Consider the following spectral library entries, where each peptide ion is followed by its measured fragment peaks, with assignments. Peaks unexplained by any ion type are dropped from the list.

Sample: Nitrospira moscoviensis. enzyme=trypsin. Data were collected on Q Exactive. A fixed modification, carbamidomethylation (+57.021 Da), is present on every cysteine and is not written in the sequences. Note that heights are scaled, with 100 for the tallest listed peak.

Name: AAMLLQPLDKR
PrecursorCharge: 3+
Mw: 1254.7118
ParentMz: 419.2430
ions:
  101.071: 15.8  # immonium Q
  104.053: 38.3  # immonium M
  115.086: 100.0  # a2
  143.081: 66.3  # b2
  158.091: 11.3  # y1-NH3
  175.118: 64.6  # y1
  303.212: 55.6  # y2
  369.717: 16.8  # y6-H2O²⁺
  370.207: 12.1  # y6-NH3²⁺
  628.375: 48.3  # y5
  756.432: 10.9  # y6
Confidence: firm, 99%